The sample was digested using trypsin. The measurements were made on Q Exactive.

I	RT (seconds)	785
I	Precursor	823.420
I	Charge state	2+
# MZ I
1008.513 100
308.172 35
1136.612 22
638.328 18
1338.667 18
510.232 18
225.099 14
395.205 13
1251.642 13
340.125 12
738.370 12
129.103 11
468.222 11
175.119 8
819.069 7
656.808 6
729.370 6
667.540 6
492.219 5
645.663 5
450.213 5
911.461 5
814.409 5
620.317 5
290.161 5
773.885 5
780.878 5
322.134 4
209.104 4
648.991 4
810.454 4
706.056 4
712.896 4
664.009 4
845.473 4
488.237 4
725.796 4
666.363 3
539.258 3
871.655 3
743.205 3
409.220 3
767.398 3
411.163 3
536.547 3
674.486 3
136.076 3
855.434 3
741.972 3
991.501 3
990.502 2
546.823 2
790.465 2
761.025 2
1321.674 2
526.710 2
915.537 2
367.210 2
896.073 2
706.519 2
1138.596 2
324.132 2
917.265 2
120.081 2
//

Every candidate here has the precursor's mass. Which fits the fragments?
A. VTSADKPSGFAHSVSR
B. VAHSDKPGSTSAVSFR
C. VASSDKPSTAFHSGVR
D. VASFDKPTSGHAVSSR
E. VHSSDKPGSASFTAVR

B

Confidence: very strong
Annotated peaks:
y1: 175.119
y3: 409.220
y6: 666.363
y9: 911.461
y10: 1008.513
y11: 1136.612
y12: 1251.642
y13: 1338.667
y14 2+: 738.370
y15 2+: 773.885
b3: 308.172
b4: 395.205
b5: 510.232
b6: 638.328
y10-H2O: 990.502
b3-H2O: 290.161
b5-H2O: 492.219
b6-H2O: 620.317
a4: 367.210
prec-H2O 2+: 814.409
int. AH: 209.104
int. HS: 225.099
int. HSD: 340.125
int. AHSD: 411.163
int. HSDK: 468.222
F immonium: 120.081
y10-H2O iso1: 991.501